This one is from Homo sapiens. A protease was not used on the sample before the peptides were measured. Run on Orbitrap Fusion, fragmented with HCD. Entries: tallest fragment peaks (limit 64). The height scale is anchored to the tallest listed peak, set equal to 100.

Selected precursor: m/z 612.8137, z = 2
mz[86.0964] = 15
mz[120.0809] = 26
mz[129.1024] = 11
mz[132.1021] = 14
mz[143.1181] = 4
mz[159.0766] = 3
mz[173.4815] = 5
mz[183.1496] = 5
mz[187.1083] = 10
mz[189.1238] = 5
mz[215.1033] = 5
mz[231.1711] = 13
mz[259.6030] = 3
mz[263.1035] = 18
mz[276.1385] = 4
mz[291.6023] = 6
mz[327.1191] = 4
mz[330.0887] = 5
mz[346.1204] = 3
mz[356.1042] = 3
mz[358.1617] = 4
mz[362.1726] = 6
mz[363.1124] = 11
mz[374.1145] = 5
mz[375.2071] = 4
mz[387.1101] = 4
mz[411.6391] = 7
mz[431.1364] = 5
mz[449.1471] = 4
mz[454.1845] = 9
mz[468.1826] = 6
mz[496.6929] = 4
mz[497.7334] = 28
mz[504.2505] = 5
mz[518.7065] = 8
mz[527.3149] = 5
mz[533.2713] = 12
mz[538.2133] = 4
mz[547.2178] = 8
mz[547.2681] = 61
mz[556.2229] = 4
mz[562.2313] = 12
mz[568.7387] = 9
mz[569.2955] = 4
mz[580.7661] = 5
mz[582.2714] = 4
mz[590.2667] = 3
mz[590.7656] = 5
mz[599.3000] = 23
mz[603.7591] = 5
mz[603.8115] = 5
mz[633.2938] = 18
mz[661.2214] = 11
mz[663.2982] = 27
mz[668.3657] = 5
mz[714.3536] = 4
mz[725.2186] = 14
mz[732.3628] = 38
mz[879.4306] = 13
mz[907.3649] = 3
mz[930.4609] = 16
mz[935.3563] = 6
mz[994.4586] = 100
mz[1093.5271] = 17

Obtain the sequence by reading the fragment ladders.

At charge 2+, a precursor m/z of 612.8137 gives a neutral mass of 1223.613 Da.

b fragments, read from the N-terminus, starting with one proton (1.007):
b2 276.1385: +275.1312 = a gap (could be F + Q, or K + M(+15.99), in either order)
b3 375.2071: +99.0686 = V
b4 504.2505: +129.0434 = E
b5 633.2938: +129.0433 = E
b6 732.3628: +99.0690 = V
b7 879.4306: +147.0678 = F
b8 994.4586: +115.0280 = D
b9 1093.5271: +99.0685 = V
From: last b ion; to: whole peptide (MH+ - H2O); difference: 113.08 = L/I

The steps fix [gap 275.1312]VEEVFDVL, where a mass stands for residues that they leave open. Leu and Ile weigh the same, so both are written L.

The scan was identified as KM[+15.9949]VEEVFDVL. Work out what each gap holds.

The gap of 275.1312 is KM[+15.9949], calculated 275.130.
Total: 1223.611 Da calculated, 1223.613 Da from the precursor.

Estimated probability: 99%
Assigned peaks: 86.0964 = immonium L/I, 120.0809 = immonium F, 132.1021 = y1, 187.1083 = int. DV-CO, 215.1033 = int. DV, 231.1711 = y2, 263.1035 = int. FD, 276.1385 = b2, 358.1617 = int. VEE, 362.1726 = int. VFD, 375.2071 = b3, 497.7334 = b8²⁺, 504.2505 = b4, 547.2681 = b9²⁺, 569.2955 = b5-CH4SO, 603.8115 = parent-H2O²⁺, 633.2938 = b5, 668.3657 = b6-CH4SO, 714.3536 = b6-H2O, 732.3628 = b6, 879.4306 = b7, 930.4609 = b8-CH4SO, 994.4586 = b8, 1093.5271 = b9